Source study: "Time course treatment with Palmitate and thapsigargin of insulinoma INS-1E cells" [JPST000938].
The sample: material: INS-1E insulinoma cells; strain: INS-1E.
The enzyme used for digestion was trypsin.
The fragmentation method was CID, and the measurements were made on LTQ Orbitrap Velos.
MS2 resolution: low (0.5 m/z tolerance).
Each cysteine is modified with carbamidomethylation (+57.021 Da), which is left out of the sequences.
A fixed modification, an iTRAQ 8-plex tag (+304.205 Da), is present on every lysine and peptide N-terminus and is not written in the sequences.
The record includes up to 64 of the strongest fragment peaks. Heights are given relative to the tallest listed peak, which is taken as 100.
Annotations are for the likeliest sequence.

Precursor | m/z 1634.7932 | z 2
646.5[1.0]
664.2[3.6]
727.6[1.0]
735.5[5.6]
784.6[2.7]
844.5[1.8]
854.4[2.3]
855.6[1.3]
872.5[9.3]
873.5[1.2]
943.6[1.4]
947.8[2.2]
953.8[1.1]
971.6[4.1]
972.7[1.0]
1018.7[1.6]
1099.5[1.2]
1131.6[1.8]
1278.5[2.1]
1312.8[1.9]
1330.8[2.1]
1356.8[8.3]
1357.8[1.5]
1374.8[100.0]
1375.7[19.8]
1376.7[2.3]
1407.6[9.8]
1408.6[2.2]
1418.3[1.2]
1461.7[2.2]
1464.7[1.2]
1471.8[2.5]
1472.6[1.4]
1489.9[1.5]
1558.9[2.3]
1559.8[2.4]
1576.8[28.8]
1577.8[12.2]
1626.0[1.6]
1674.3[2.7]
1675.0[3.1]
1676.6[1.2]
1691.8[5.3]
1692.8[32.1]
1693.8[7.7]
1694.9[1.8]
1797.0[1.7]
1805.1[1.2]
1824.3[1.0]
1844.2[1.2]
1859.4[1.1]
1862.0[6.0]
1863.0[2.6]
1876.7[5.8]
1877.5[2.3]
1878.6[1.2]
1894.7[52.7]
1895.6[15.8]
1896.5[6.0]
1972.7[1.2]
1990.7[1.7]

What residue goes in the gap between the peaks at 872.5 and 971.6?
Between the peaks lies a gap of 99.1, matching valine (V), for which the residue mass is 99.1.

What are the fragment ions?
784.6 y8 | 1374.8 y14 | 1576.8 y16 +SD | 1691.8 y17 +D | 1862.0 y19 +GL | 664.2 b3 +ETE | 735.5 b4 +A | 872.5 b5 +H | 971.6 b6 +V | 1407.6 b9 +CFE | 1577.8 b11 +GL | 1692.8 b12 +D | 1894.7 b14 +SD | 1356.8 y14-18 | 1471.8 y15-18 | 1558.9 y16-18 | 854.4 b5-18 | 1876.7 b14-18 | 873.5 b5 13C | 972.7 b6 13C | 1375.7 y14 13C | 1408.6 b9 13C | 1472.6 y15-18 13C | 1693.8 b12 13C | 1863.0 y19 13C | 1895.6 b14 13C

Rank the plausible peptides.
ETEAHVCFEGLDSDPTGTAYGASIPLAR, very strong, 99%

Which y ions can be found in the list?
y8, y14, y16, y17 and y19.